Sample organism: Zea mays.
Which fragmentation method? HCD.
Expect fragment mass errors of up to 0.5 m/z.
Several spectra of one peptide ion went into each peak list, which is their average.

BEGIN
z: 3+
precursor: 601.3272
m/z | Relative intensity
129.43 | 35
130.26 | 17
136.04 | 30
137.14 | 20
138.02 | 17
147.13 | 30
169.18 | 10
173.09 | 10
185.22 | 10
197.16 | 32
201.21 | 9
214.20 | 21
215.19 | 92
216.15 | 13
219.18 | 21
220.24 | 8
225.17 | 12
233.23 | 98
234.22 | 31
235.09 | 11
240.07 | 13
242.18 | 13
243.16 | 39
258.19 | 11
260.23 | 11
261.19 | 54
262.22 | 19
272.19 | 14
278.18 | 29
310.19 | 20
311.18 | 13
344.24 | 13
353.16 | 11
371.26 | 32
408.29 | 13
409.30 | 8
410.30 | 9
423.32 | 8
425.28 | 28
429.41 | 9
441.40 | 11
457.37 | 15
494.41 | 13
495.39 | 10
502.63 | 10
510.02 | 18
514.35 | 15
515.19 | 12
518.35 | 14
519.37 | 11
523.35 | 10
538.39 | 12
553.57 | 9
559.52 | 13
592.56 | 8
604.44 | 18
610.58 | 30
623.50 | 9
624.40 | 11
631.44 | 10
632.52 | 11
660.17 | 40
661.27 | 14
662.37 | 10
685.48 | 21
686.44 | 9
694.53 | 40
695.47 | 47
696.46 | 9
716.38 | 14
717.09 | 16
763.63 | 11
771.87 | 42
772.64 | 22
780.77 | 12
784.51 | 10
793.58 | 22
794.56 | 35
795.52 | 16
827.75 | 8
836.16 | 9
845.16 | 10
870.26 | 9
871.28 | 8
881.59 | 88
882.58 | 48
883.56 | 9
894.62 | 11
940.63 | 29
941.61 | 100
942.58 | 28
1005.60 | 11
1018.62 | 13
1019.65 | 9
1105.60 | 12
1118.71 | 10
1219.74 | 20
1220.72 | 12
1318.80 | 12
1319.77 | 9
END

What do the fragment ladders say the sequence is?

A neutral mass of 1800.960 Da follows from the precursor at m/z 601.3272 with charge 3+.

From a start of water plus a proton (19.018), the y ions read from the C-terminal end:
y1 147.13: +128.11 = K/Q
y2 278.18: +131.05 = M
y3 425.28: +147.10 = F
y4 538.39: +113.11 = L/I
y5 685.48: +147.09 = F
y6 784.51: +99.03 = V
y7 881.59: +97.08 = P
y9 1105.60: +224.01 = a mass that would fit H + S
y10 1219.74: +114.14 = N
y11 1318.80: +99.06 = V
Subtracting the last y ion from MH+: 483.17 = a stretch that the mass alone does not identify

Here is the b series, read from the N-terminus and starting from a proton (1.007):
b2 243.16: +242.15 = a mass that would fit E + L/I, or K/Q + N
b3 371.26: +128.10 = K/Q

Across the two ladders, b 371.26 to the complement of y 1318.80: 112.91 = L/I

Partial sequence: [242.15 Da](K/Q)LVN[224.01 Da]PVFLFM(K/Q). I and L are not distinguished.

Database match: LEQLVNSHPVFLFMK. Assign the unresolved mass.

LE weighs 242.127, for the gap of 242.15.
SH weighs 224.091, for the gap of 224.01.
Its calculated mass is 1800.960 Da, and the precursor gives 1800.960.

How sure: high
Peak annotations: [(147.13, "y1"), (215.19, "a2"), (225.17, "b2-H2O"), (243.16, "b2"), (261.19, "y2-NH3"), (278.18, "y2"), (371.26, "b3"), (425.28, "y3"), (441.40, "y7++"), (510.02, "y8++ or b9++"), (538.39, "y4"), (553.57, "y9++"), (559.52, "b10++"), (610.58, "y10++"), (660.17, "y11++"), (685.48, "y5"), (686.44, "y5 iso1"), (716.38, "y12++"), (784.51, "y6"), (845.16, "y14++"), (881.59, "y7"), (882.58, "y7 iso1"), (1018.62, "y8 or b9"), (1105.60, "y9"), (1219.74, "y10"), (1220.72, "y10 iso1"), (1318.80, "y11"), (1319.77, "y11 iso1")]